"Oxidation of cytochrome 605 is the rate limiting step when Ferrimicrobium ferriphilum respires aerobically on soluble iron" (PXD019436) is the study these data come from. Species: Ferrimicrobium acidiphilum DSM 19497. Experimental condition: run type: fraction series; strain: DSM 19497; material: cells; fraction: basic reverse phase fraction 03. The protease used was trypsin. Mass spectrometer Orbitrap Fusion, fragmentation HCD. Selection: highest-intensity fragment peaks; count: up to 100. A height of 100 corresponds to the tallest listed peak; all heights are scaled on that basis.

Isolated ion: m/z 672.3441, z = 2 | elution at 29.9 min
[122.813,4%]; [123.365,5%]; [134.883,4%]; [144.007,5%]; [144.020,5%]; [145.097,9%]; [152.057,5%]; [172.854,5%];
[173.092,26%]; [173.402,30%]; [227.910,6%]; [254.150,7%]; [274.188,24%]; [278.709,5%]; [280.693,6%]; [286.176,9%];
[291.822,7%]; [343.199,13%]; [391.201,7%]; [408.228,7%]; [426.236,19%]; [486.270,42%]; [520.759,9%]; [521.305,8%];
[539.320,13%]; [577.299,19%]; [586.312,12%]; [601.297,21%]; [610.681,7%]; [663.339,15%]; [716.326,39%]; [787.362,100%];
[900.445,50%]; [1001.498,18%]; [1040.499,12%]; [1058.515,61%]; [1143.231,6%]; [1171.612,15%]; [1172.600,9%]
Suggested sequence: TALGTIADDPDVR, 0.99
Molecular formula: C56H94N16O22
Theoretical neutral mass: 1342.6729 Da
Intensity explained: 79%
Cleavages seen: 9 of 12
Protein's organism: Ferrimicrobium acidiphilum
Termini: one end was not made by the enzyme
Fragment ions: 145.097 a2 | 173.092 b2 | 274.188 y2 | 286.176 b3 | 343.199 b4 | 426.236 b5-18 | 486.270 y4 | 520.759 y10-18^2 | 539.320 b6-18 | 577.299 y11-18^2 | 586.312 y11^2 | 601.297 y5 | 663.339 parent-18^2 | 716.326 y6 | 787.362 y7 | 900.445 y8 | 1001.498 y9 | 1040.499 y10-18 | 1058.515 y10 | 1171.612 y11